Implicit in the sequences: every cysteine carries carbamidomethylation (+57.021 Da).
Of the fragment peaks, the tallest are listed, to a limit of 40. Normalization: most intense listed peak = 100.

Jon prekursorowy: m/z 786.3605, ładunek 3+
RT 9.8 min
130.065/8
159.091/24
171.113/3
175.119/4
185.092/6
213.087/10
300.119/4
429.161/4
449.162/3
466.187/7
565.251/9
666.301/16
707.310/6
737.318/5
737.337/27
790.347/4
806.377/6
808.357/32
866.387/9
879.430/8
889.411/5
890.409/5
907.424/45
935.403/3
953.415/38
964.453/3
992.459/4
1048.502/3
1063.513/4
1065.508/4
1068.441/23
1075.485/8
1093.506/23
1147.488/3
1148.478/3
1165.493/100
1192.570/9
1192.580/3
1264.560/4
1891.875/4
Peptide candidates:
1. TPSNEHAAVWVPDSEATVCMR (0.99)
Elemental formula: C99H153N29O34S2
Error: +0.9 ppm
Matched intensity: 91%
Precursor neutral mass: 2356.060 Da
Order not shown by the fragments: T1-A7, C19-M20
Ion assignments:
ion	m/z
y(1)	175.119
y(3)	466.187
y(4)	565.251
y(5)	666.301
y(6)	737.337
y(7)	866.387
y(8)	953.415
y(9)	1068.441
y(10)	1165.493
y(11)	1264.560
b(7)	737.318
b(8)	808.357
b(9)	907.424
b(10)	1093.506
b(11)	1192.570
b(18)	1891.875
y(3)-NH3	449.162
y(8)-H2O	935.403
y(10)-H2O	1147.488
b(8)-H2O	790.347
b(9)-H2O	889.411
b(10)-H2O	1075.485
a(2)	171.113
a(9)	879.430
a(10)	1065.508
PS internal	185.092
PD internal	213.087
PDS internal	300.119
PDSE internal	429.161
immonium W	159.091

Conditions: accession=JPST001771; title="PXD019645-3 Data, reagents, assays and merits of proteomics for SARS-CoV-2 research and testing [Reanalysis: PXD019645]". Sample conditions: material: cells. The proteins had been digested by trypsin. Instrument = Orbitrap Fusion Lumos.